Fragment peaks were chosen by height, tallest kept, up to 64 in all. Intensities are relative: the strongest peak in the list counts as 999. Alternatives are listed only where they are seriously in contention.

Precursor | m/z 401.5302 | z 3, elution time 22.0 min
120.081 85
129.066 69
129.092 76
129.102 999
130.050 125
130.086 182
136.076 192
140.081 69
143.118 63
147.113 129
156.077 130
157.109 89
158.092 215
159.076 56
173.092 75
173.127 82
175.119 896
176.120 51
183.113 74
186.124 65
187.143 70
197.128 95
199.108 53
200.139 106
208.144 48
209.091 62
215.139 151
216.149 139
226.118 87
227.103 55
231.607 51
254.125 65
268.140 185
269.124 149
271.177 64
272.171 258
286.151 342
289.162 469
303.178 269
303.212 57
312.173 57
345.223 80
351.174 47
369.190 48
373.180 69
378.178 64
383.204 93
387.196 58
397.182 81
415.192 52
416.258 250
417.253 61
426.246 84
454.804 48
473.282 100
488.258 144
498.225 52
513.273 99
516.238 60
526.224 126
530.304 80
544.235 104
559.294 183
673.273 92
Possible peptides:
#1 EREEENLQR - near certain
Modifications: none
Chemical formula: C47H79N17O20
Backbone bonds with an ion: 7 of 8
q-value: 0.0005
Measured neutral mass: 1201.569 Da
Annotation:
y_1-H2O	157.109
y_1-NH3	158.092
y_1	175.119
y_1 iso1	176.120
b_2-H2O	268.140
b_2-NH3	269.124
b_2	286.151
y_2	303.178
a_3	387.196
b_3-H2O	397.182
b_3	415.192
y_3	416.258
y_4-NH3	513.273
a_4	516.238
b_4-H2O	526.224
y_4	530.304
b_4	544.235
b_5	673.273

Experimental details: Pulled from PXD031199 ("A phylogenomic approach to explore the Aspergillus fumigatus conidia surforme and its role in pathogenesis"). Sample conditions: material: conidial surface peptides (trypsin shaving); medium: potato dextrose agar. Protease for the digest: trypsin. Recorded on Q Exactive HF.